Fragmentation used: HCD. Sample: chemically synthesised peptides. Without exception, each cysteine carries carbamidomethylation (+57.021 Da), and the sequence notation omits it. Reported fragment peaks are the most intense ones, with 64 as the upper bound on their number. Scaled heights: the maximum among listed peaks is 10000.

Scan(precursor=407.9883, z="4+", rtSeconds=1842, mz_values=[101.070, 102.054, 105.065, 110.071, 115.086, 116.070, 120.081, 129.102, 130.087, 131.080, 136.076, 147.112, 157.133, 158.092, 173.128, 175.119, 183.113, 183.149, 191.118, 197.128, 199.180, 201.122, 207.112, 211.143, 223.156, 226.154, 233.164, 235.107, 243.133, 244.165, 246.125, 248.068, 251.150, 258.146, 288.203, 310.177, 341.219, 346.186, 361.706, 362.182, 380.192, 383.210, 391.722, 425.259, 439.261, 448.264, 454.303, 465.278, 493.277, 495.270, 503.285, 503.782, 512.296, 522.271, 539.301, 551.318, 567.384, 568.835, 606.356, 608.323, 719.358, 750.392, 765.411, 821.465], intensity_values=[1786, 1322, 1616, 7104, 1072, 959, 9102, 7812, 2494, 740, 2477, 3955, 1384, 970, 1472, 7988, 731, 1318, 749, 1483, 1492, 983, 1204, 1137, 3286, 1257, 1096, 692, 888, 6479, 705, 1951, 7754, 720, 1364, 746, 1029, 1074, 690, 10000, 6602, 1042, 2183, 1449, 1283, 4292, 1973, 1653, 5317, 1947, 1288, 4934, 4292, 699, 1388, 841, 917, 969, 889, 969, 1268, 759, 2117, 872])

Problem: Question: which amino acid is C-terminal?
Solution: The residue is arginine (R).

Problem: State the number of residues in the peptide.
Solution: It contains 13 residues.

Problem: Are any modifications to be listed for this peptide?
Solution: Negative.

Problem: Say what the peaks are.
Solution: {"175.12": "y1", "288.20": "y2", "425.26": "y3", "539.30": "y4", "391.72": "y6^2", "448.26": "y7^2", "512.30": "y8^2", "568.84": "y9^2", "251.15": "b2", "380.19": "b3", "493.28": "b4", "606.36": "b5", "158.09": "y1-NH3", "765.41": "y6-NH3", "383.21": "y6-NH3^2", "439.26": "y7-H2O^2", "503.29": "y8-H2O^2", "503.78": "y8-NH3^2", "362.18": "b3-H2O", "223.16": "a2", "465.28": "a4", "173.13": "int. LS-CO", "183.11": "int. LS-H2O", "201.12": "int. LS", "243.13": "int. LE", "101.07": "imm Q", "102.05": "imm E", "110.07": "imm H"}

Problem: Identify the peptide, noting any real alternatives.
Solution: HLEILQLSRNHIR
Conf.: 0.99